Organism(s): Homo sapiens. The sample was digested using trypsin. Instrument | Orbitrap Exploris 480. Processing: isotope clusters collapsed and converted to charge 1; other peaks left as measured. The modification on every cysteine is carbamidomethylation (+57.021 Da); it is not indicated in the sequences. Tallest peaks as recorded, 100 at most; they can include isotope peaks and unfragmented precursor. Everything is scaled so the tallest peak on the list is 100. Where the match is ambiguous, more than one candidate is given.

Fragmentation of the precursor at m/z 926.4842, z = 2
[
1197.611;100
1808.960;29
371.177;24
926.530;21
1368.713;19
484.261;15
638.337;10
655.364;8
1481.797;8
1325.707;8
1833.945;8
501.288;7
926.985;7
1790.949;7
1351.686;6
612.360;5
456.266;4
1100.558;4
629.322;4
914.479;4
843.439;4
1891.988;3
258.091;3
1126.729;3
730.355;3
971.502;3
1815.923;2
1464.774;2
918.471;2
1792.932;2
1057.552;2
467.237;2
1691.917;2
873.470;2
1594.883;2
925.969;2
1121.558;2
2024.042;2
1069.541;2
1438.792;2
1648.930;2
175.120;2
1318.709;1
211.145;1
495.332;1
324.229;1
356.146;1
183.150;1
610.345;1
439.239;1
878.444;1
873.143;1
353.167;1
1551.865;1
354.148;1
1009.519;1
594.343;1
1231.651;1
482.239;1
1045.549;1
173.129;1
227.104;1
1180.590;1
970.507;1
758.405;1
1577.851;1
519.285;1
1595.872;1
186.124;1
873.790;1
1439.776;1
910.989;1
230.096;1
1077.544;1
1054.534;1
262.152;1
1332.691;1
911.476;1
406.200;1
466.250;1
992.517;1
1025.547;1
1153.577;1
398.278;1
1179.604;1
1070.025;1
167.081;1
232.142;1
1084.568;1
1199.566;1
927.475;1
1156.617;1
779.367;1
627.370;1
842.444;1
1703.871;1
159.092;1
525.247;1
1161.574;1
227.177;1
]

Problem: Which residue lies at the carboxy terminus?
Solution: R, arginine.

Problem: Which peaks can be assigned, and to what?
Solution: y1 (175.120); y2 (232.142); y4 (482.239); y6 (730.355); y7 (843.439); y8 (914.479); y9 (1100.558); y10 (1197.611); y11 (1368.713); y12 (1481.797); y13 (1594.883); b2 (258.091); b3 (371.177); b4 (484.261); b5 (655.364); y10-H2O (1179.604); y10-NH3 (1180.590); y11-NH3 (1351.686); y12-NH3 (1464.774); y13-NH3 (1577.851); b3-H2O (353.167); b4-H2O (466.250); b5-NH3 (638.337); a2 (230.096); a4 (456.266); a5 (627.370); int(PL-CO) (183.150); int(PL) (211.145); int(LL) (227.177); int(PLL) (324.229); int(LLK(+43.01)) (398.278); int(PLLK(+43.01)) (495.332); immonium W (159.092)

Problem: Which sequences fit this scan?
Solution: CPLLK(+43.01)PWALTFSYGR
Probability correct: 90%

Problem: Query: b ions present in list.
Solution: b2, b3, b4 and b5.